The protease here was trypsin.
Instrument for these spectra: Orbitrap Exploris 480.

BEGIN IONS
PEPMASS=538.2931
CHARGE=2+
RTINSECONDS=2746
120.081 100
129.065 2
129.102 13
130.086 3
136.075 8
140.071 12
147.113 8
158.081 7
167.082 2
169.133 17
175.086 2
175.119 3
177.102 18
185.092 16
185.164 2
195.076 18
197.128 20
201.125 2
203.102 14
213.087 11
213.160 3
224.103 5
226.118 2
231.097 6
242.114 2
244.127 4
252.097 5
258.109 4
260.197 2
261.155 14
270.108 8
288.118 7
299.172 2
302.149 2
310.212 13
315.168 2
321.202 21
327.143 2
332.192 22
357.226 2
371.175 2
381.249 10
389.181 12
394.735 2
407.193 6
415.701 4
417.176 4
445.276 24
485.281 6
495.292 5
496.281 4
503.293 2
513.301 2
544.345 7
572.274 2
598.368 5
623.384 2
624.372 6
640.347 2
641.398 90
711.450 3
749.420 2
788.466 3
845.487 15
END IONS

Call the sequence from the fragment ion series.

The precursor is at m/z 538.2931, its charge is 2+, and its neutral mass is 1074.572 Da.

y ions read from the C-terminal end; the starting point is water plus a proton (19.018):
y1 147.113: +128.095 = K
y2 261.155: +114.042 = N
y3 332.192: +71.037 = A
y4 445.276: +113.084 = L/I
y5 544.345: +99.069 = V
y6 641.398: +97.053 = P
y7 788.466: +147.068 = F
y8 845.487: +57.021 = G
Intact peptide (MH+) less the final y ion: 230.09 = possibly E + T, or M + V

b ions read from the N-terminal end; the starting point is a proton (1.007):
b2 231.097: +230.090 = possibly E + T, or M + V
b3 288.118: +57.021 = G

So far the sequence reads {230.090}GFPVLANK, with masses in place of the unread parts. Mass does not tell L from I, so L stands for either.

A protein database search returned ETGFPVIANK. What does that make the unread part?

ET accounts for the 230.090 gap (calc. 230.090).
Whole peptide: calculated 1074.571 Da, measured 1074.572.

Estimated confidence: confident
Annotated peaks:
mz,ion
120.081,F immonium
129.102,y1-H2O
130.086,y1-NH3
147.113,y1
169.133,internal-PV-CO
185.164,internal-VI-CO
197.128,internal-PV
203.102,a2
213.087,b2-H2O
213.160,internal-VI
231.097,b2
244.127,y2-NH3
261.155,y2
270.108,b3-H2O
288.118,b3
299.172,internal-IAN
302.149,internal-GFP
310.212,internal-PVI
315.168,y3-NH3
321.202,y6 2+
332.192,y3
381.249,internal-PVIA
394.735,y7 2+
417.176,b4-H2O
445.276,y4
495.292,internal-PVIAN
544.345,y5
624.372,y6-NH3
641.398,y6
788.466,y7
845.487,y8